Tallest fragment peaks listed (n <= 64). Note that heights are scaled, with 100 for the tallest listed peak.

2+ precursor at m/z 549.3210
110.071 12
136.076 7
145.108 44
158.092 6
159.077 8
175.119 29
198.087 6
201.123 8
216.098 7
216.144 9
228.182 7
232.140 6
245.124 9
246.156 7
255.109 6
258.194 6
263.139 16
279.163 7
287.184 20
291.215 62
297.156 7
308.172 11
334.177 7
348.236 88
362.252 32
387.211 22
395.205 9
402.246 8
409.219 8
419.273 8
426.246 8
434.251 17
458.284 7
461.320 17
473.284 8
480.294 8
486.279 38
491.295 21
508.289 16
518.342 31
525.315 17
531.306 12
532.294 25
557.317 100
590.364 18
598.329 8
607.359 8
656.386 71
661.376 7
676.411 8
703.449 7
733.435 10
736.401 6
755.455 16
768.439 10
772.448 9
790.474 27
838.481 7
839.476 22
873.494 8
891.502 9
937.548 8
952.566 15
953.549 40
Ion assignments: 136.076 Y immonium, 145.108 whole tag, 291.215 y1, 308.172 b1, 362.252 y2, 395.205 b2, 473.284 y3-H2O, 480.294 a3, 491.295 y3, 508.289 b3, 590.364 y4, 607.359 b4, 703.449 y5, 736.401 b5, 790.474 y6
ID: (itraq4)-YSLVEAK(itraq4) (prob. 0.90)
Molecular formula: C45[13C]6H84N10[15N]2O14; Calculated monoisotopic mass: 1096.6372 Da; Precursor mass error: -8.9 ppm; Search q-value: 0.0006; Protein's organism: Mus musculus; Order not shown by the fragments: none

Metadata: The sample was prepared from Mus musculus. The sample: material: sperm; itraq mix: Cmtm4 knockout and wild type. Enzyme used for proteolysis: trypsin. Instrument | Q Exactive.